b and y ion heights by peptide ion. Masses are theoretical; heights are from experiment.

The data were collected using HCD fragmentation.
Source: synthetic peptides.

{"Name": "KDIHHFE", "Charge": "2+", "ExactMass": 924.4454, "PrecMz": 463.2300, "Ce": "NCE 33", "data": [[432.188, 1.00, "y3"], [295.129, 0.49, "y2"], [494.272, 0.42, "b4"], [148.060, 0.26, "y1"], [569.247, 0.25, "y4"], [631.331, 0.25, "b5"], [797.358, 0.23, "y6"], [316.169, 0.17, "b5²⁺"], [244.129, 0.15, "b2"], [682.331, 0.11, "y5"], [389.703, 0.05, "b6²⁺"], [357.213, 0.05, "b3"]]}

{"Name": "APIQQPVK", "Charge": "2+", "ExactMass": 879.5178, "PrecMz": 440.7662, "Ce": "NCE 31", "data": [[405.248, 1.00, "y7²⁺"], [712.435, 0.35, "y6"], [599.351, 0.32, "y5"], [147.113, 0.22, "y1"], [169.097, 0.21, "b2"], [343.234, 0.18, "y3"], [809.488, 0.09, "y7"], [538.298, 0.08, "b5"], [471.293, 0.07, "y4"], [282.181, 0.02, "b3"], [410.240, 0.02, "b4"], [246.181, 0.02, "y2"], [356.721, 0.02, "y6²⁺"], [734.420, 0.01, "b7"]]}

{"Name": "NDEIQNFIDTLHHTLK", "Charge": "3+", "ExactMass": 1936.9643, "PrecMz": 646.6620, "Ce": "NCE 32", "data": [[230.077, 1.00, "b2"], [359.120, 0.91, "b3"], [964.521, 0.68, "y8"], [1077.605, 0.53, "y9"], [669.862, 0.51, "y11²⁺"], [147.113, 0.48, "y1"], [733.891, 0.43, "y12²⁺"], [849.494, 0.39, "y7"], [498.303, 0.36, "y4"], [635.362, 0.32, "y5"], [790.433, 0.32, "y13²⁺"], [260.197, 0.27, "y2"], [361.245, 0.21, "y3"], [1338.716, 0.17, "y11"], [1224.674, 0.15, "y10"], [318.185, 0.15, "y5²⁺"], [482.764, 0.14, "y8²⁺"], [854.954, 0.12, "y14²⁺"], [612.840, 0.10, "y10²⁺"], [539.306, 0.08, "y9²⁺"]]}

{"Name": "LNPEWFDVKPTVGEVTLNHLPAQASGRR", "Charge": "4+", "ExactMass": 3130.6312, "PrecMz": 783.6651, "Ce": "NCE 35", "data": [[1002.043, 1.00, "y19²⁺"], [853.458, 0.39, "y16²⁺"], [175.119, 0.31, "y1"], [228.134, 0.28, "b2"], [842.459, 0.25, "y8"], [710.892, 0.17, "y13²⁺"], [760.426, 0.16, "y14²⁺"], [1066.090, 0.16, "y20²⁺"], [953.516, 0.16, "y18²⁺"], [421.733, 0.15, "y8²⁺"], [902.992, 0.15, "y17²⁺"], [668.364, 0.14, "y19³⁺"], [660.368, 0.09, "y12²⁺"], [603.826, 0.09, "y11²⁺"], [1173.138, 0.08, "y22²⁺"], [546.805, 0.07, "y10²⁺"], [478.275, 0.07, "y9²⁺"], [1115.624, 0.07, "y21²⁺"], [782.428, 0.06, "y22³⁺"], [824.948, 0.06, "y15²⁺"], [955.543, 0.05, "y9"], [1246.672, 0.04, "y23²⁺"], [963.504, 0.04, "b17²⁺"], [915.473, 0.04, "b25³⁺"], [893.477, 0.04, "y24³⁺"], [1092.602, 0.04, "y10"], [986.514, 0.04, "b27³⁺"], [325.187, 0.04, "b3"], [745.406, 0.03, "y7"], [130.085, 0.03, "y3³⁺"], [831.450, 0.03, "y23³⁺"], [1206.645, 0.02, "y11"], [475.274, 0.02, "y4"], [546.311, 0.02, "y5"], [936.491, 0.02, "y25³⁺"], [474.264, 0.02, "y13³⁺"], [856.438, 0.02, "b15²⁺"], [886.462, 0.02, "b24³⁺"]]}

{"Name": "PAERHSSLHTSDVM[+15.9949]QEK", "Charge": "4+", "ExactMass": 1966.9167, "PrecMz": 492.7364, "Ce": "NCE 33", "data": [[624.295, 1.00, "y16³⁺"], [659.810, 0.95, "b12²⁺"], [440.209, 0.79, "b12³⁺"], [339.174, 0.70, "b9³⁺"], [508.257, 0.65, "b9²⁺"], [765.345, 0.63, "y6"], [709.345, 0.54, "b13²⁺"], [852.377, 0.48, "y7"], [147.113, 0.47, "y1"], [878.448, 0.47, "b8"], [551.249, 0.45, "y4"], [650.318, 0.40, "y5"], [372.856, 0.39, "b10³⁺"], [439.728, 0.38, "b8²⁺"], [600.616, 0.27, "y15³⁺"], [953.424, 0.25, "y8"], [383.186, 0.22, "b7²⁺"], [404.214, 0.19, "y3"], [473.232, 0.19, "b13³⁺"], [296.154, 0.18, "b5²⁺"], [591.300, 0.18, "b5"], [276.155, 0.17, "y2"], [454.241, 0.17, "b4"], [782.862, 0.16, "b14²⁺"], [558.781, 0.15, "b10²⁺"], [401.861, 0.10, "y10³⁺"], [401.867, 0.10, "b11³⁺"], [169.097, 0.08, "b2"]]}

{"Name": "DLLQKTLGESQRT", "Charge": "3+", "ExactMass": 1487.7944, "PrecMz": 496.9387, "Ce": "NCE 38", "data": [[677.321, 1.00, "y6"], [229.118, 0.78, "b2"], [491.257, 0.70, "y4"], [891.453, 0.67, "y8"], [790.405, 0.50, "y7"], [510.278, 0.30, "y9²⁺"], [1019.548, 0.26, "y9"], [620.300, 0.19, "y5"], [404.225, 0.15, "y3"], [120.066, 0.15, "y1"], [276.167, 0.11, "y2"], [342.202, 0.09, "b3"], [699.404, 0.09, "b6"], [630.849, 0.05, "y11²⁺"], [574.307, 0.04, "y10²⁺"], [470.261, 0.03, "b4"], [246.132, 0.03, "y4²⁺"], [543.295, 0.02, "b10²⁺"], [598.356, 0.01, "b5"], [395.706, 0.01, "y7²⁺"], [812.488, 0.01, "b7"], [1147.607, 0.01, "y10"], [339.164, 0.01, "y6²⁺"]]}

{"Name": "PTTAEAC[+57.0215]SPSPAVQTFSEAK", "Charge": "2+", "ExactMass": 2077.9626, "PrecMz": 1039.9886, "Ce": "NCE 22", "data": [[1261.642, 1.00, "y12"], [818.335, 0.55, "b8"], [1348.674, 0.54, "y13"], [1077.557, 0.39, "y10"], [571.272, 0.38, "b6"], [500.235, 0.38, "b5"], [1508.705, 0.35, "y14"], [731.303, 0.35, "b7"], [1579.742, 0.32, "y15"], [810.399, 0.30, "y7"], [1002.420, 0.25, "b10"], [434.225, 0.19, "y4"], [682.341, 0.18, "y6"], [1269.578, 0.17, "b13"], [371.193, 0.13, "b4"], [940.938, 0.12, "y18²⁺"], [218.150, 0.11, "y2"], [909.468, 0.10, "y8"], [1164.589, 0.09, "y11"], [1708.785, 0.08, "y16"], [1397.637, 0.08, "b14"], [581.293, 0.08, "y5"], [300.155, 0.07, "b3"], [1170.510, 0.07, "b12"], [1645.753, 0.05, "b16"], [915.388, 0.05, "b9"], [347.193, 0.05, "y3"], [1498.684, 0.05, "b15"], [890.415, 0.03, "y17²⁺"], [147.113, 0.03, "y1"], [991.462, 0.03, "y19²⁺"], [1861.827, 0.03, "b18"], [199.108, 0.03, "b2"], [854.896, 0.03, "y16²⁺"]]}

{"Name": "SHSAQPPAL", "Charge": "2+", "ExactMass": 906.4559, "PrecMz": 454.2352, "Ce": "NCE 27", "data": [[511.226, 1.00, "b5"], [397.245, 0.70, "y4"], [304.643, 0.46, "b6²⁺"], [353.169, 0.24, "b7²⁺"], [608.279, 0.24, "b6"], [300.192, 0.20, "y3"], [776.369, 0.18, "b8"], [225.098, 0.15, "b2"], [132.102, 0.14, "y1"], [388.688, 0.08, "b8²⁺"], [383.167, 0.08, "b4"], [256.117, 0.07, "b5²⁺"], [312.130, 0.05, "b3"], [203.139, 0.02, "y2"], [705.331, 0.01, "b7"]]}

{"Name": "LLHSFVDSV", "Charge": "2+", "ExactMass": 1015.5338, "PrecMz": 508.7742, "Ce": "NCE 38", "data": [[118.086, 1.00, "y1"], [205.118, 0.85, "y2"], [364.234, 0.79, "b3"], [598.335, 0.32, "b5"], [451.266, 0.30, "b4"], [812.430, 0.16, "b7"]]}

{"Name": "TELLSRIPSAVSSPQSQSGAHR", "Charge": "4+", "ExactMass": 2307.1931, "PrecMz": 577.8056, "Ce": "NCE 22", "data": [[693.375, 1.00, "y20³⁺"], [655.680, 0.45, "y19³⁺"], [231.098, 0.45, "b2"], [617.986, 0.31, "y18³⁺"], [748.366, 0.17, "y15²⁺"], [499.246, 0.16, "y15³⁺"], [344.182, 0.14, "b3"], [571.271, 0.10, "y11²⁺"], [484.239, 0.10, "y9²⁺"], [813.483, 0.06, "b7"], [350.703, 0.06, "b6²⁺"], [736.389, 0.05, "y21³⁺"], [407.245, 0.05, "b7²⁺"], [699.840, 0.04, "y14²⁺"], [620.805, 0.04, "y12²⁺"], [527.268, 0.04, "y5"], [588.975, 0.04, "y17³⁺"], [700.399, 0.03, "b6"], [527.755, 0.03, "y10²⁺"], [457.266, 0.03, "b4"], [742.359, 0.03, "y7"], [584.340, 0.02, "b11²⁺"], [534.806, 0.02, "b10²⁺"], [440.236, 0.02, "y4"], [371.683, 0.02, "y7²⁺"], [175.119, 0.01, "y1"], [1068.605, 0.01, "b10"], [967.470, 0.01, "y9"], [455.771, 0.01, "b8²⁺"], [544.298, 0.01, "b5"], [804.908, 0.01, "y16²⁺"], [627.856, 0.01, "b12²⁺"], [1141.534, 0.01, "y11"], [219.114, 0.01, "y6³⁺"], [352.172, 0.01, "y10³⁺"], [312.178, 0.01, "y2"]]}

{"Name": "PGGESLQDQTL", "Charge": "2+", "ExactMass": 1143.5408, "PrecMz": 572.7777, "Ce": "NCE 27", "data": [[233.150, 1.00, "y2"], [669.320, 0.88, "b7"], [341.146, 0.76, "b4"], [912.406, 0.58, "b9"], [541.262, 0.57, "b6"], [132.102, 0.54, "y1"], [784.347, 0.48, "b8"], [428.178, 0.33, "b5"], [1013.453, 0.26, "b10"], [212.103, 0.11, "b3"], [604.294, 0.10, "y5"], [155.081, 0.08, "b2"], [361.208, 0.05, "y3"]]}